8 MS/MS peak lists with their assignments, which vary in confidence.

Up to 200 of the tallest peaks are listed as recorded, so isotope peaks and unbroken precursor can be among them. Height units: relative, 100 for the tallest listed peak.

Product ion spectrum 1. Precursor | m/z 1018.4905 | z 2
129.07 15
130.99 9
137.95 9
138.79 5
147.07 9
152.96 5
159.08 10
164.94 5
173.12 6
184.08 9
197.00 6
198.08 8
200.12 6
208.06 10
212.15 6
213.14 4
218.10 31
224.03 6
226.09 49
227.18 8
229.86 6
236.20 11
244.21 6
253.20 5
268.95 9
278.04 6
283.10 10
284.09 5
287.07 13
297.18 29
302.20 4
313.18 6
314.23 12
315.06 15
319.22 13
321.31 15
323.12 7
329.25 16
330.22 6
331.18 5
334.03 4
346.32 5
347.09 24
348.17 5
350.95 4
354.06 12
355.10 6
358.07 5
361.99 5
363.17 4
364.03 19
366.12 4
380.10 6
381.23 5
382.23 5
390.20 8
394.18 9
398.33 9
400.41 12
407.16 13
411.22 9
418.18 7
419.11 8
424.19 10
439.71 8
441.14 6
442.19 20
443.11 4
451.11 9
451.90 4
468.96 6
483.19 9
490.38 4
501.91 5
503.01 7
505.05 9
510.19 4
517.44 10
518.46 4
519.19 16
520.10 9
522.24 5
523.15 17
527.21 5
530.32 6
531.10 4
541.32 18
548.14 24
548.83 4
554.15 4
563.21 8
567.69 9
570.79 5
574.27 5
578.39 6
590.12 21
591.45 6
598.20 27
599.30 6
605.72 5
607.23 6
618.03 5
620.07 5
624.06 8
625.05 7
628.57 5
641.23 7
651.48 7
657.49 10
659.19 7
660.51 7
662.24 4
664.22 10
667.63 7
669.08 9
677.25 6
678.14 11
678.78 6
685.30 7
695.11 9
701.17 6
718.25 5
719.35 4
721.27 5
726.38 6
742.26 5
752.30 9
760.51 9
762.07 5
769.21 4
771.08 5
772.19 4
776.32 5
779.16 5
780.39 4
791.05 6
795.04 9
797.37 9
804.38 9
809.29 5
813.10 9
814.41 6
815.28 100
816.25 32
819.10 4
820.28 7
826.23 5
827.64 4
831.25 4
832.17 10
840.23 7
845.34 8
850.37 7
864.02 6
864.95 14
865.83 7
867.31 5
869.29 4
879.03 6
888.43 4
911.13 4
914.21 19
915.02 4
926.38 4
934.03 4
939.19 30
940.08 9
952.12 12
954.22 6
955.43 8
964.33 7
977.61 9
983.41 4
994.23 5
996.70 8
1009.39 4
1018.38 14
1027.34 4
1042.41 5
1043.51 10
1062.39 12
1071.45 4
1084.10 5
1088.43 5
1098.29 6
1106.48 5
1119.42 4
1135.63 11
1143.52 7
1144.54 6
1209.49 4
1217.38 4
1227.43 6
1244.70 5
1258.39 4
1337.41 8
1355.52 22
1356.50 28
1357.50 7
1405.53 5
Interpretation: none found

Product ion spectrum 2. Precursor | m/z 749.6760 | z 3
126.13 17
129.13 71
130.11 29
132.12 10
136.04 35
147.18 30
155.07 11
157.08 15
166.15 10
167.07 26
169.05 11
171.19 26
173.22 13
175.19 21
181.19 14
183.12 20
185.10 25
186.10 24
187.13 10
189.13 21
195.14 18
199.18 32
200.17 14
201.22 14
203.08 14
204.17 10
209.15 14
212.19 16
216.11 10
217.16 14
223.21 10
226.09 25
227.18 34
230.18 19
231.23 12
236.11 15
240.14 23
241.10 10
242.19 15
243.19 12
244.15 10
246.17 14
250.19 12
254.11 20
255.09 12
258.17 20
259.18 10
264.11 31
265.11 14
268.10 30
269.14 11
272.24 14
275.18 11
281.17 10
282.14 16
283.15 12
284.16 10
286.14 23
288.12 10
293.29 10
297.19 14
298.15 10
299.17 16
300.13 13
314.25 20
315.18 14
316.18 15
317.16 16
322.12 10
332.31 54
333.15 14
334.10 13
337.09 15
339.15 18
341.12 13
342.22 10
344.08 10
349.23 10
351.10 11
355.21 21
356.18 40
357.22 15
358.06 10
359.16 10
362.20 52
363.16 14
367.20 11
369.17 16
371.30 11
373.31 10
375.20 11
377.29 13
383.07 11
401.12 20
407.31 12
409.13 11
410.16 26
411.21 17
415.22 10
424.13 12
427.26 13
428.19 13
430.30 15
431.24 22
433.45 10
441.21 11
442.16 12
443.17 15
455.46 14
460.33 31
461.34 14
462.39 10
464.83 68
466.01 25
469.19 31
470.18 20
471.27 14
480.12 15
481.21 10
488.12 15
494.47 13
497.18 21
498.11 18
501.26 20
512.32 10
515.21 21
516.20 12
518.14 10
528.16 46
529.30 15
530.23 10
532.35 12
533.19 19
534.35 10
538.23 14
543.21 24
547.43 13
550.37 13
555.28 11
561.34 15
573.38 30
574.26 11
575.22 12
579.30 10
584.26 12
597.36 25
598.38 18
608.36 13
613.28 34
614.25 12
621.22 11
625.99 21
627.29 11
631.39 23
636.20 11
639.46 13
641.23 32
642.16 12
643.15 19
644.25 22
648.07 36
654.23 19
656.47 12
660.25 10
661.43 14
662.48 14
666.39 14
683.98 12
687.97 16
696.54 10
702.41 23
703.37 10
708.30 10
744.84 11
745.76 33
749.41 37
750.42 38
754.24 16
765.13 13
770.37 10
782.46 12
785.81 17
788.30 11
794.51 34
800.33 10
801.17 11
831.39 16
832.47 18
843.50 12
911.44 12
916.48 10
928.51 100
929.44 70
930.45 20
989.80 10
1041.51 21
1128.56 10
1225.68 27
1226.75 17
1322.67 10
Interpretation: ESSDNQPPS[+79.9663]PSLPEELKGQK (98%)
Peak assignments: 147.18 y1 | 275.18 y2 | 332.31 y3 | 460.33 y4 | 573.38 y5 | 702.41 y6 | 928.51 y8 | 1128.56 y10 | 1225.68 y11 | 613.28 y11++ | 745.76 y13++ | 217.16 b2 | 533.19 b5 | 129.13 y1-H2O | 314.25 y3-H2O | 648.07 y12-H3PO4++ | 286.14 b3-H2O | 401.12 b4-H2O | 515.21 b5-H2O | 189.13 a2 | 574.26 y5 13C | 703.37 y6 13C | 929.44 y8 13C | 1226.75 y11 13C

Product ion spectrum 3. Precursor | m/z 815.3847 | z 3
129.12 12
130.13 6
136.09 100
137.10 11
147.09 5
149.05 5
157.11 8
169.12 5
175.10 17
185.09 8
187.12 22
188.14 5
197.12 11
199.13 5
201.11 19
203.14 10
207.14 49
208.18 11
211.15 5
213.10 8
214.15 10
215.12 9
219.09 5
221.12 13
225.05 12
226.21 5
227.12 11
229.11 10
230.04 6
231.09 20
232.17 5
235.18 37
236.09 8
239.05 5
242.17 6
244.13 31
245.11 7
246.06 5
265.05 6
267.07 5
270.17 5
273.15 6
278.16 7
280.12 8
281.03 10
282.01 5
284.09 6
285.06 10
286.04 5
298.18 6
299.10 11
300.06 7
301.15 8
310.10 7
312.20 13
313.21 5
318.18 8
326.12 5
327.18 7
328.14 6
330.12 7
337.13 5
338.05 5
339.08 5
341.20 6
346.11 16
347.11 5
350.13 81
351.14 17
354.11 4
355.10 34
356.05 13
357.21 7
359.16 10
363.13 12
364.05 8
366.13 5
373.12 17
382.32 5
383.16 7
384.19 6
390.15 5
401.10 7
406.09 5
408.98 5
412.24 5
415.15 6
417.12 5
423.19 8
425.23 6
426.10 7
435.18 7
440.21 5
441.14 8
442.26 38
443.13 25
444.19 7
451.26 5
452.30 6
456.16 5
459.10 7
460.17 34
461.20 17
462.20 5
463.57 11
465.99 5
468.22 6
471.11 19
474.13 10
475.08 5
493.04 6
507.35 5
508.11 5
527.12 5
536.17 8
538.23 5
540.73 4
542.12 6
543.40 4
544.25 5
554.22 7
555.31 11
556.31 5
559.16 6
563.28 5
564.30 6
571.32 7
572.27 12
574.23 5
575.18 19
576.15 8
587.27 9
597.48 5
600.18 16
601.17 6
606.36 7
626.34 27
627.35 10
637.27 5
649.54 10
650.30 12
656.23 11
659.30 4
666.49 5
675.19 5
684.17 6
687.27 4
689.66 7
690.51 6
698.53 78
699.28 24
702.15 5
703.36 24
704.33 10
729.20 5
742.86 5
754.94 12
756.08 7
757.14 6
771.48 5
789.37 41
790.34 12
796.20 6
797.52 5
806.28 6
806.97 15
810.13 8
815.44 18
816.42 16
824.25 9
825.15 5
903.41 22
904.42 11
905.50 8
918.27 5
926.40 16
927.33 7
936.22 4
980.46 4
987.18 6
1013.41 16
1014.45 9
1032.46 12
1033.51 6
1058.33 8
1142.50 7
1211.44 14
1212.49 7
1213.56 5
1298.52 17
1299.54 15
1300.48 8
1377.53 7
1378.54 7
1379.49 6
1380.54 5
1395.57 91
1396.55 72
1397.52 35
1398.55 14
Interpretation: DPPLESPDVPPRPSM[+15.9949]S[+79.9663]PSSVVR at M+2 (50%); else DPPLESPDVPPRPSM[+15.9949]SPS[+79.9663]SVVR at M+2 (35%); else DPPLESPDVPPRPSM[+15.9949]SPSS[+79.9663]VVR at M+2 (10%)
Peak assignments for the leading candidate: 175.10 y1 | 373.12 y3 | 187.12 y3++ | 460.17 y4 | 1142.50 y10 | 1298.52 y11 | 1395.57 y12 | 698.53 y12++ | 213.10 b2 | 310.10 b3 | 423.19 b4 | 157.11 y1-H2O | 355.10 y3-H2O | 626.34 y6-H2O | 185.09 a2 | 649.54 y12-H3PO4++ or y11++ | 627.35 y6-H2O 13C | 1299.54 y11 13C | 1396.55 y12 13C

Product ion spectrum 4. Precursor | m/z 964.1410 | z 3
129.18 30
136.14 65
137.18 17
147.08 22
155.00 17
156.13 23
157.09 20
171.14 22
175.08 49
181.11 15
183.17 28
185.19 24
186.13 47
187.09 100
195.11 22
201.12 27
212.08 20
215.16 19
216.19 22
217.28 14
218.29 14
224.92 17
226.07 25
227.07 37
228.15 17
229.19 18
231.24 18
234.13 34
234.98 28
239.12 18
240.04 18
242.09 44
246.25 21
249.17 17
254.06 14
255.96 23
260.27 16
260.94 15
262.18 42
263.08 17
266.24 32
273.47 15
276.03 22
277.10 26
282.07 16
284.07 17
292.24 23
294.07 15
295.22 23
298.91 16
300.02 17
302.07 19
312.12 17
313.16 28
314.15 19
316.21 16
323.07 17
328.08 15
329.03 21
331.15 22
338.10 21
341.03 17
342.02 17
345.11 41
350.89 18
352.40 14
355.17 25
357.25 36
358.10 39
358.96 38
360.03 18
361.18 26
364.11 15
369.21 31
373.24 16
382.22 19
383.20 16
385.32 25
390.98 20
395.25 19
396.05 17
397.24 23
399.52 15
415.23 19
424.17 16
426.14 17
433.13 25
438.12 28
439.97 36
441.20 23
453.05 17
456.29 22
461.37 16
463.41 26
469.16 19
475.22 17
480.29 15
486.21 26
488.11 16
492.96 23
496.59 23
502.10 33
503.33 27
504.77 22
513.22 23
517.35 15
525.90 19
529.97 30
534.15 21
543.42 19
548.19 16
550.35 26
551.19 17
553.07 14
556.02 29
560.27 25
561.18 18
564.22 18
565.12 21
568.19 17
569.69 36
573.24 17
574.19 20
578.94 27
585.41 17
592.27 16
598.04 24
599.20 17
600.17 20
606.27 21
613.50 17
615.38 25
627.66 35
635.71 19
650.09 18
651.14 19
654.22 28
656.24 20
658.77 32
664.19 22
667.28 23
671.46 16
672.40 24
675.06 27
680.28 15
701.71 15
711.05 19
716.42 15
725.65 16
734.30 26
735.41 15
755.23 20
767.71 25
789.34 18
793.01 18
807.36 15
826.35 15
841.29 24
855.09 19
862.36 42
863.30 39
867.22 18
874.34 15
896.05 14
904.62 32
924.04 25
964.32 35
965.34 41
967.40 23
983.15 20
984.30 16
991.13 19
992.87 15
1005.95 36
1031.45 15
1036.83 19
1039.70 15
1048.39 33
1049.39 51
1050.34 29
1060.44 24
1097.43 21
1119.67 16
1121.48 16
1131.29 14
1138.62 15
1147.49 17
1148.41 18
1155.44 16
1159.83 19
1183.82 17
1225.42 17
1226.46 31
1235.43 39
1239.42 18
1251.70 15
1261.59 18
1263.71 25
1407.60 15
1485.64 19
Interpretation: no reliable match

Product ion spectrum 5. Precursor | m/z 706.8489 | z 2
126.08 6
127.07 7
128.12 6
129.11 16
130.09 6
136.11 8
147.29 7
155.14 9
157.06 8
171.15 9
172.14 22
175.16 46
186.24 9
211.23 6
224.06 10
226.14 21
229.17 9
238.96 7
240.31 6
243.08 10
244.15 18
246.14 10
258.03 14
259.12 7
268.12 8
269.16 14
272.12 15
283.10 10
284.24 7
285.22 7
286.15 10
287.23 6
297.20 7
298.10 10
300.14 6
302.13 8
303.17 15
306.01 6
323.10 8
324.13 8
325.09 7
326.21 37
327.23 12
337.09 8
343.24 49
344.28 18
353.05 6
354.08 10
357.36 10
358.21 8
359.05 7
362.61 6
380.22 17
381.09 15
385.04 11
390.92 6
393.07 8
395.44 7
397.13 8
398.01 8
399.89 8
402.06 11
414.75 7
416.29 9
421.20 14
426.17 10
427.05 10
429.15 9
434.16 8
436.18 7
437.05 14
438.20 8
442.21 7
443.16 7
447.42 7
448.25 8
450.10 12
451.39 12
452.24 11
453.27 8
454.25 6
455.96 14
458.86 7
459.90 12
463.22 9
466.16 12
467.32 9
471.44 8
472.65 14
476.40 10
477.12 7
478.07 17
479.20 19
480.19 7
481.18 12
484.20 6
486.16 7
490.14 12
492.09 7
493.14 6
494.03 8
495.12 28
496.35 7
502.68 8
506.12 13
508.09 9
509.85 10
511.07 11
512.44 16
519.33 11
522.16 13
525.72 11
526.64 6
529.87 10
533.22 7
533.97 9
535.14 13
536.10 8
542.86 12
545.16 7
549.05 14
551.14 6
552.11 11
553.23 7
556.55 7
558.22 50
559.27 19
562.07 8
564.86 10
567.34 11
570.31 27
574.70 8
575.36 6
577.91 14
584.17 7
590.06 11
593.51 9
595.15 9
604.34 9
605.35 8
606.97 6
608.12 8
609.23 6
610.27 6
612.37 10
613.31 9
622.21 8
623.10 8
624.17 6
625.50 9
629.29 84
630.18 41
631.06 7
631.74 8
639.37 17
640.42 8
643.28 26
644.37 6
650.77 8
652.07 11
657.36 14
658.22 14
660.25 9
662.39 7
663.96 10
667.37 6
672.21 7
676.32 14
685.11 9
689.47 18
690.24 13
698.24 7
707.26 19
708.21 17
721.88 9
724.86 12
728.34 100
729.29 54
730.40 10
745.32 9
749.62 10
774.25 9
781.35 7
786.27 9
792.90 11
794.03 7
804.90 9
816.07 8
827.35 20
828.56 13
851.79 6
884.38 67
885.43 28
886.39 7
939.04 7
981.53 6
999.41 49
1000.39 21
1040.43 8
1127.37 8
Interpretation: unknown

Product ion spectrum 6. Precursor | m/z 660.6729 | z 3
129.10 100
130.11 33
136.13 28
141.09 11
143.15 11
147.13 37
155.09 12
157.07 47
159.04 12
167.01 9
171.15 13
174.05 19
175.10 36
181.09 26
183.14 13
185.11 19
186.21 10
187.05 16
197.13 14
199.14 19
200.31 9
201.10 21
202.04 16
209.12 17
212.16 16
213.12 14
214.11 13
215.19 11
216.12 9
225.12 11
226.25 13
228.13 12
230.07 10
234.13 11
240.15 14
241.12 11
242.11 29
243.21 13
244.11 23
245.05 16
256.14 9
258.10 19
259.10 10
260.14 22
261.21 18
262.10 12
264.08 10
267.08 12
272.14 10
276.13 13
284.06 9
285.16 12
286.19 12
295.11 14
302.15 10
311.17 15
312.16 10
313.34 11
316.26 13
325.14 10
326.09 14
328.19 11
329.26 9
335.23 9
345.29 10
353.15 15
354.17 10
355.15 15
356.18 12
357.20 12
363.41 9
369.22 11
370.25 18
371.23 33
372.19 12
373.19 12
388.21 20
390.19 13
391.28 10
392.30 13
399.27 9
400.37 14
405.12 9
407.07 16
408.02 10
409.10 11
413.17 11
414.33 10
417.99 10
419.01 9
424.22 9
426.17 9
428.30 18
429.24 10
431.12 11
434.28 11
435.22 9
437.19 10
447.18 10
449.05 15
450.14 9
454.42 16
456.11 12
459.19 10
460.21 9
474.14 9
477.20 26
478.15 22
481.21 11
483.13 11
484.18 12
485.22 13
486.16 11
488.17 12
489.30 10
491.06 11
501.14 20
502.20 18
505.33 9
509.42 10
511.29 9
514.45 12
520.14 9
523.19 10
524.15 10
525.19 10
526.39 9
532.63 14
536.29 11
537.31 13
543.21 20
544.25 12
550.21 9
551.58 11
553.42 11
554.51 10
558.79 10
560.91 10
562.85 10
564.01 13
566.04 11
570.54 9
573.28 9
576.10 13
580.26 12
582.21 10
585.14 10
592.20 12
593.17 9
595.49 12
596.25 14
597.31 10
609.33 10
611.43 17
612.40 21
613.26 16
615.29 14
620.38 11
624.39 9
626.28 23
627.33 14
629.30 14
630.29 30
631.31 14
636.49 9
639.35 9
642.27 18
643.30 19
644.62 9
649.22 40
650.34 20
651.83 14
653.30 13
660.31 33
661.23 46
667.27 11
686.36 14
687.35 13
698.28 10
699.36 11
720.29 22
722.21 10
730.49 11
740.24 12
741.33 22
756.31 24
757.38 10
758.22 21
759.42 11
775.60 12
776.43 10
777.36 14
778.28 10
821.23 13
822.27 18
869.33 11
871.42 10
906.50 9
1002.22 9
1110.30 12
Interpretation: EKPIIVGGKGNKDQSS[+79.9663]NK at M+1 (50%); else EKPIIVGGKGNKDQS[+79.9663]SNK at M+1 (20%); else FPKNYMMQYFKLLEK (10%)
Peak assignments for the leading candidate: 147.13 y1 | 643.30 y5 | 758.22 y6 | 355.15 b3 | 129.10 y1-H2O | 759.42 y6 13C

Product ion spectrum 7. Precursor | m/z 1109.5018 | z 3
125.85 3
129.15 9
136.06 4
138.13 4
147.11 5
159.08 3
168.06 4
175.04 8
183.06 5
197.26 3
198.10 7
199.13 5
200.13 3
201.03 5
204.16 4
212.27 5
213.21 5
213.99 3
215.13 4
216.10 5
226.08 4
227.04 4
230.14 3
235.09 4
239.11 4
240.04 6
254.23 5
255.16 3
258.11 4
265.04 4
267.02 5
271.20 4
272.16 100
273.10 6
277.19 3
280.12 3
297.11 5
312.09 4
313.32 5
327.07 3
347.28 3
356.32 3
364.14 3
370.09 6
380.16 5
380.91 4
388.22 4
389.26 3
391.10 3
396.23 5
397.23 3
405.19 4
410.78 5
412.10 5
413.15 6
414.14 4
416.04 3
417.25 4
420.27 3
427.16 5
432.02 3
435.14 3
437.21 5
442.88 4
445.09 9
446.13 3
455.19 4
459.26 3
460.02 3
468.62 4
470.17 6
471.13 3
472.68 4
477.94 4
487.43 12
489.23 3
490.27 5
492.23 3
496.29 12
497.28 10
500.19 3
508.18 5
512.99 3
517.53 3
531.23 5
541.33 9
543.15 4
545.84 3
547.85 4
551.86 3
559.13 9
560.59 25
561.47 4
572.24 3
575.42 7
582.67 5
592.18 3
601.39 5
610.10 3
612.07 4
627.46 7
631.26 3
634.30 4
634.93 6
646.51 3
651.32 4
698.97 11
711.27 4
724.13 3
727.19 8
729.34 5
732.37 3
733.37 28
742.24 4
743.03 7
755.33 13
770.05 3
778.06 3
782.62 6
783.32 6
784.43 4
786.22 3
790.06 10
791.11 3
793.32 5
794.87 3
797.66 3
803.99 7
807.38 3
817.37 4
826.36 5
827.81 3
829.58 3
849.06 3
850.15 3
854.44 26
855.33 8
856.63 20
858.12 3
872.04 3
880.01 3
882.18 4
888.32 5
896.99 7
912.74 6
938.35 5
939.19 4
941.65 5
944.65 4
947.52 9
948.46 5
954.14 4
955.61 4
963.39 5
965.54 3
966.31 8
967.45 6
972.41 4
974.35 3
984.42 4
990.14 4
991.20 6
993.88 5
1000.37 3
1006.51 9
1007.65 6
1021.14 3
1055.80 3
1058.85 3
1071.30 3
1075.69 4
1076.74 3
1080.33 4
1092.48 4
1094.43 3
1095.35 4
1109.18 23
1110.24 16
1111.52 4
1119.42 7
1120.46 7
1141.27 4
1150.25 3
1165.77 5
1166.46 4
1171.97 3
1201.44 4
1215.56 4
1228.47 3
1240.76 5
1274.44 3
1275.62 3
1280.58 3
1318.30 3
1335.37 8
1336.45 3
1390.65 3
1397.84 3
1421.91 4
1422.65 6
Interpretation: SSNRNPVVHEFESVELS[+79.9663]CIITDSQTSDPR (55%); else SSNRNPVVHEFES[+79.9663]VELSCIITDSQTSDPR (35%); else SSNRNPVVHEFESVELSCIIT[+79.9663]DSQTSDPR (5%)
Peak assignments for the leading candidate: 272.16 y2 | 790.06 y7 | 1006.51 y9 | 1335.37 y12 | 445.09 b4 | 559.13 b5 | 755.33 b7 | 854.44 b8 | 496.29 b9++ | 856.63 b15++ | 541.33 b5-H2O | 487.43 b9-H2O++ | 733.37 b13-H2O++ | 947.52 b17-H3PO4++ | 175.04 y1 or b2 | 560.59 b10++ or y10++ | 698.97 b12++ or b18+++ | 446.13 b4 13C | 791.11 y7 13C | 855.33 b8 13C | 1007.65 y9 13C | 1336.45 y12 13C

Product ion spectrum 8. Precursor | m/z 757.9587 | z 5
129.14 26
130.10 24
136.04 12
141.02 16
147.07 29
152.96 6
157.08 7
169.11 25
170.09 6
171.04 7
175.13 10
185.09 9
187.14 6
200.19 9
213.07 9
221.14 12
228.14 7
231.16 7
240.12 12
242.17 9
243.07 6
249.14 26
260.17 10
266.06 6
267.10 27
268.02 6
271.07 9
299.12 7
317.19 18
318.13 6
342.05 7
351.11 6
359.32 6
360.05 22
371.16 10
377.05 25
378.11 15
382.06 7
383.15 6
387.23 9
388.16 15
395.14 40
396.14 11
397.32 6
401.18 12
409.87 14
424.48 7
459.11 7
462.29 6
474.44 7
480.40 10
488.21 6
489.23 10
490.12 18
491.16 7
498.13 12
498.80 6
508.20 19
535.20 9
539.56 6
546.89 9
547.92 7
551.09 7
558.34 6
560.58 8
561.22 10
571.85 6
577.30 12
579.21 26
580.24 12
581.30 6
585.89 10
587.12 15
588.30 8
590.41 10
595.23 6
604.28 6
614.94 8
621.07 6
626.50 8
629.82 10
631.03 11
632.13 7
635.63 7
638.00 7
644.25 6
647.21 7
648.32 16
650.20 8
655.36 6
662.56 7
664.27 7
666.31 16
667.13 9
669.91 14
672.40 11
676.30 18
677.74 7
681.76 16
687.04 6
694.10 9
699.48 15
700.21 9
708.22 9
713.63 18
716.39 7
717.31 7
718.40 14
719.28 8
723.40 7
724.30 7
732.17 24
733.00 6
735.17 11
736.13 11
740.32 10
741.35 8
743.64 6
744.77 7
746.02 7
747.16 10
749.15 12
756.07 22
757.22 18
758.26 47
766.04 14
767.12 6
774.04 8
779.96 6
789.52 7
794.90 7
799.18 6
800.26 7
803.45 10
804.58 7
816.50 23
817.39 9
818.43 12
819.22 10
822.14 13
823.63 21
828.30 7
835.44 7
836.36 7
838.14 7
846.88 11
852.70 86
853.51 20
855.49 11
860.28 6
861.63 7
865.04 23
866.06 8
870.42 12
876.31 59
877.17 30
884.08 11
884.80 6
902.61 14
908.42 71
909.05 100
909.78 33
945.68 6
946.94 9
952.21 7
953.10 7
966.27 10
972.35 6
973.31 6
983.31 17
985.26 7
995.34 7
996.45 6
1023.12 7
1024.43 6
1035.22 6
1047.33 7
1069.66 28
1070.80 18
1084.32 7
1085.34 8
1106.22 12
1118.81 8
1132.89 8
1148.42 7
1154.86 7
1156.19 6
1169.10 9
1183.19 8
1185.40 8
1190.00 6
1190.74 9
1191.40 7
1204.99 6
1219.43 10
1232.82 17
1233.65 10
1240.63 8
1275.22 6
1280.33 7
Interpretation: EHQLASSTEPASS[+79.9663]SRPPSQPPVPRPEHCEGAAAGLK (30%); else EHQLASSTEPAS[+79.9663]SSRPPSQPPVPRPEHCEGAAAGLK (30%); else EHQLASSTEPASSS[+79.9663]RPPSQPPVPRPEHCEGAAAGLK (20%); else EHQLASS[+79.9663]TEPASSSRPPSQPPVPRPEHCEGAAAGLK (15%)
Peak assignments for the leading candidate: 147.07 y1 | 260.17 y2 | 317.19 y3 | 388.16 y4 | 716.39 y8 | 267.10 b2 | 395.14 b3 | 508.20 b4 | 579.21 b5 | 666.31 b6 | 983.31 b9 | 242.17 y2-H2O | 371.16 y4-NH3 | 561.22 b5-H2O | 648.32 b6-H2O | 396.14 b3 13C | 580.24 b5 13C | 667.13 b6 13C

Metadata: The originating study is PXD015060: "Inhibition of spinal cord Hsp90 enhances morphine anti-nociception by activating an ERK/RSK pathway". The biological source of the sample is Mus musculus. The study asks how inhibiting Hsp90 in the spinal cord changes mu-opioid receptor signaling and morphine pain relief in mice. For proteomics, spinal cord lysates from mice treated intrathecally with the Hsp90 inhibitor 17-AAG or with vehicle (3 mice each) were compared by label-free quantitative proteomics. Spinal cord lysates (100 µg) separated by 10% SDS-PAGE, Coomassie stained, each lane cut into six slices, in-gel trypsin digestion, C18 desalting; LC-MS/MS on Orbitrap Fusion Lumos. Instrument = Orbitrap Fusion Lumos. Fragment m/z values are accurate only to about 0.5.